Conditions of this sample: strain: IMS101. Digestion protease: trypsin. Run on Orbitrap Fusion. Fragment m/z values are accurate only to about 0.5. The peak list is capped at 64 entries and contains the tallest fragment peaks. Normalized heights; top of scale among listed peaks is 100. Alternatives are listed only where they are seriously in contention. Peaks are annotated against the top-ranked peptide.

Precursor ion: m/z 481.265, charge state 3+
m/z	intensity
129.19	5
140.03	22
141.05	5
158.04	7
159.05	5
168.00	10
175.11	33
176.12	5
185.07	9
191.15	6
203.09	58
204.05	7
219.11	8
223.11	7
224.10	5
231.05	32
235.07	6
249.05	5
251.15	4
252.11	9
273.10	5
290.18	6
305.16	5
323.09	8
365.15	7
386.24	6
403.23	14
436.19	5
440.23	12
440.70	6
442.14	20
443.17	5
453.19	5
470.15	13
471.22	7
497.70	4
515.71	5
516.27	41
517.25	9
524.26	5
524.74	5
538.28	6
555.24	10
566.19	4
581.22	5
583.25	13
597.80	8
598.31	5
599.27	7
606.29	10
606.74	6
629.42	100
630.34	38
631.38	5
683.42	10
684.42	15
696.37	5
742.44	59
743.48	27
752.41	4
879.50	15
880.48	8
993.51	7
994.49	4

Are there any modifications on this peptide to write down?
Modifications to report: none.

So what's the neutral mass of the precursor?
Computed: 1440.773 Da. Method: (m/z − 1.00728) × 3.

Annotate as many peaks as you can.
158.04 [y1-NH3], 175.11 [y1], 203.09 [a2], 231.05 [b2], 273.10 [y2-NH3], 290.18 [y2], 403.23 [y3], 440.23 [y7++], 516.27 [y4], 517.25 [y4 M+1], 597.80 [y10-NH3++ or y10-H2O++], 606.29 [y10++], 629.42 [y5], 630.34 [y5 M+1], 742.44 [y6], 743.48 [y6 M+1], 879.50 [y7], 880.48 [y7 M+1], 993.51 [y8], 994.49 [y8 M+1]

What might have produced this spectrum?
TEFANHIILLDR (99%)

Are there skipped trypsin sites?
No site was missed.